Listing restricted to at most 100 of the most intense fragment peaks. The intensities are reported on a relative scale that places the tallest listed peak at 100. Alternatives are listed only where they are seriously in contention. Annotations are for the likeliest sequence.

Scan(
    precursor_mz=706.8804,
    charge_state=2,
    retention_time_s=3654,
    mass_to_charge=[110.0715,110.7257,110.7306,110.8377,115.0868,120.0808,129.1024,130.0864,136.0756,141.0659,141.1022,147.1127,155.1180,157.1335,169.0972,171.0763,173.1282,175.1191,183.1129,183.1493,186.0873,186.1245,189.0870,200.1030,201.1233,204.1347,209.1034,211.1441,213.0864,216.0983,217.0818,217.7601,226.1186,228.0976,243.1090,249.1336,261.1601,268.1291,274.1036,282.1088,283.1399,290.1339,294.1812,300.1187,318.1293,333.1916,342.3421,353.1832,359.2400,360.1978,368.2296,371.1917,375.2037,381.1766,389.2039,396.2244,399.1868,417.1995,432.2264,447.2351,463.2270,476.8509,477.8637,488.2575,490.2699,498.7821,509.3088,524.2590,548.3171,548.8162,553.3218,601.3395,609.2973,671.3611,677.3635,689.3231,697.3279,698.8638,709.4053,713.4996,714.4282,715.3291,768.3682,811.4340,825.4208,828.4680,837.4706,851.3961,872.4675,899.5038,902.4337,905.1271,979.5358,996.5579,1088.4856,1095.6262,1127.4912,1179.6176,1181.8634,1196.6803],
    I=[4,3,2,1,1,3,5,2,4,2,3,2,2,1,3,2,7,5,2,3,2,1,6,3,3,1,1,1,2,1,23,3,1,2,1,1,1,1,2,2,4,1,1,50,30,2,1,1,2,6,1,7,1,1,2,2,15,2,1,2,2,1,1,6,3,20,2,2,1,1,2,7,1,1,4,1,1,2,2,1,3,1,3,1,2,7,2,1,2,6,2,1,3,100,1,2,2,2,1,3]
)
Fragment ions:
| m/z | ion |
|---|---|
| 141.1022 | internal PA-28 |
| 169.0972 | internal PA |
| 173.1282 | internal TV-28 |
| 175.1191 | y1 |
| 183.1129 | internal TV-18 |
| 186.0873 | internal AN |
| 189.0870 | a2 |
| 201.1233 | internal TV |
| 217.0818 | b2 |
| 283.1399 | internal PAN |
| 290.1339 | a3 |
| 300.1187 | b3-18 |
| 318.1293 | b3 |
| 360.1978 | y3 |
| 389.2039 | a4 |
| 396.2244 | internal PANL |
| 399.1868 | b4-18 |
| 417.1995 | b4 |
| 488.2575 | y4 |
| 490.2699 | y9-17^2 |
| 498.7821 | y9^2 |
| 509.3088 | internal PANLL |
| 548.3171 | y10^2 |
| 548.8162 | y10^2 M+1 |
| 601.3395 | y5 |
| 714.4282 | y6 |
| 811.4340 | y7-17 |
| 828.4680 | y7 |
| 899.5038 | y8 |
| 979.5358 | y9-17 |
| 996.5579 | y9 |
| 1095.6262 | y10 |
| 1196.6803 | y11 |
First choice: SETVPANLLQGQR
Match probability: 0.99
Modifications: none
Chemical formula: C59H101N19O21
Mass error: +3.0 ppm
Source protein: 6-phosphogluconate dehydrogenase, decarboxylating (A0A0F7SL06)
Taxon: Phaffia rhodozyma

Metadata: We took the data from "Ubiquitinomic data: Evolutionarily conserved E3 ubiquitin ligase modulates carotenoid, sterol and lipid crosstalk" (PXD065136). organism=Phaffia rhodozyma. Proteins were digested with trypsin. Spectra from Q Exactive HF-X, fragmentation method HCD.